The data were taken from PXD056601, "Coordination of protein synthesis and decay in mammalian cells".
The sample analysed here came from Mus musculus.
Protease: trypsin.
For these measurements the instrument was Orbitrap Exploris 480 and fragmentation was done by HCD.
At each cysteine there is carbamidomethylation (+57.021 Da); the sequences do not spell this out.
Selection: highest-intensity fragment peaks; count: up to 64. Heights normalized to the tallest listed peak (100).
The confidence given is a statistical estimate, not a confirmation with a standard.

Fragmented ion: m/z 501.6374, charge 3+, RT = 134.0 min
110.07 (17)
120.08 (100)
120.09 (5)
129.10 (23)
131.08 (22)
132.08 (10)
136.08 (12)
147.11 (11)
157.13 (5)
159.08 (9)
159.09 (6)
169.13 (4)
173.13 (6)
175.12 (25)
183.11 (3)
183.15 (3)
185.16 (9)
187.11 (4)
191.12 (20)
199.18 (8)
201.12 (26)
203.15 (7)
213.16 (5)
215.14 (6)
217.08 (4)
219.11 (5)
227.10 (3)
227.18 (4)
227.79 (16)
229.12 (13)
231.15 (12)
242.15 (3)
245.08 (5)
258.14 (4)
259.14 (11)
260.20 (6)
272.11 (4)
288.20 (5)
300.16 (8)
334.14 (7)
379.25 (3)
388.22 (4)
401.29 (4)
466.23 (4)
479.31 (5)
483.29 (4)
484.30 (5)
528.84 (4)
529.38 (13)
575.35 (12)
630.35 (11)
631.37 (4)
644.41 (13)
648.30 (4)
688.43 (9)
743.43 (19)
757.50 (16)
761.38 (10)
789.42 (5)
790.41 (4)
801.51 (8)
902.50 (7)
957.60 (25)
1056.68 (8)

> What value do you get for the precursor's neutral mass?
1501.890 Da, which is the difference m/z − 1.00728 multiplied by 3.

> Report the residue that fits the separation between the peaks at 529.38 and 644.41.
The match is aspartate (D): gap 115.03, residue mass 115.03.

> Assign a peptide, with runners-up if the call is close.
FADIVSILDKLIR
Chance of being right: 99%

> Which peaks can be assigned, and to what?
y1 175.12, y2 288.20, y3 401.29, y4 529.38, y5 644.41, y6 757.50, y6^2+ 379.25, y8 957.60, y8^2+ 479.31, y9 1056.68, y9^2+ 528.84, b2 219.11, b3 334.14, a2 191.12, int. ADI 300.16, imm F 120.08

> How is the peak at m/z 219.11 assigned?
That peak, m/z 219.11, is b2: the first 2 residues (FA), charge 1+.

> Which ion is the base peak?
The ion observed at m/z 120.08 is imm F. It represents the immonium ion of phenylalanine.

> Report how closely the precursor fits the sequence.
+2.4 ppm, based on a calculated m/z of 501.6362.

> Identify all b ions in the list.
b2 and b3.